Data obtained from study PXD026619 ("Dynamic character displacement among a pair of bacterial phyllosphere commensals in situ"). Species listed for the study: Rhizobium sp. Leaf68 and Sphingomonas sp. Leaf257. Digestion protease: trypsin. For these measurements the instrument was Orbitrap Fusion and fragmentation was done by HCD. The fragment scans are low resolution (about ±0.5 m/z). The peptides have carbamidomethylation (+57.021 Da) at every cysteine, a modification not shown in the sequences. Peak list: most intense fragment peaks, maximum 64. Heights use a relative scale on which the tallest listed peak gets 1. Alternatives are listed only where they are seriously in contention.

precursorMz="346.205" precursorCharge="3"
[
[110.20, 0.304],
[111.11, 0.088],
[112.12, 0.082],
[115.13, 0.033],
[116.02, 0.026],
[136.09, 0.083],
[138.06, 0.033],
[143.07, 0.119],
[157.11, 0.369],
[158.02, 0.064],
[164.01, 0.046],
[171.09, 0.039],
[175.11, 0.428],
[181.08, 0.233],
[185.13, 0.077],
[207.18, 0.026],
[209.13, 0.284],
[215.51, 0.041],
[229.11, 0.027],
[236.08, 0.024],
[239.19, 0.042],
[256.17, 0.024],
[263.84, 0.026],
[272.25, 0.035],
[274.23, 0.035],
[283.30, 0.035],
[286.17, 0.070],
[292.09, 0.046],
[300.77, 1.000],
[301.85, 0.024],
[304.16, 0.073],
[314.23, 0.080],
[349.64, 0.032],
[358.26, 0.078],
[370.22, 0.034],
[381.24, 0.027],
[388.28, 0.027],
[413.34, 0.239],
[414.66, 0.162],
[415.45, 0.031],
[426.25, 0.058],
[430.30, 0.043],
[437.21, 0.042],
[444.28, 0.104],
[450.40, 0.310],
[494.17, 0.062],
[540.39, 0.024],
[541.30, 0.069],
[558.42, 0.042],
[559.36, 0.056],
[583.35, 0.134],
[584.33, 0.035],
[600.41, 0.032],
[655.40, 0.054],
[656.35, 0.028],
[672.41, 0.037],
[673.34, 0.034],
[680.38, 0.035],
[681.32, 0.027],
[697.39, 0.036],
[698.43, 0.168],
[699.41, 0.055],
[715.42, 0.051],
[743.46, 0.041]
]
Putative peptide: HAIDGLVRR
Est. probability: 99%
PTMs: none
Intensity explained: 66%
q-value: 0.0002
Measured neutral mass: 1035.593 Da
Order not shown by the fragments: V7-R8
Assignments: [(300.77, "y5++ or y8+++"), (175.11, "y1"), (157.11, "y1-H2O"), (450.40, "y8++"), (110.20, "immonium H"), (209.13, "b2"), (413.34, "y3-NH3"), (181.08, "a2"), (698.43, "y6-NH3"), (414.66, "y7++"), (583.35, "y5-NH3"), (314.23, "y2-NH3"), (494.17, "b5"), (699.41, "y6-NH3 iso1"), (715.42, "y6"), (430.30, "y3"), (437.21, "b4"), (584.33, "y5-NH3 iso1"), (600.41, "y5")]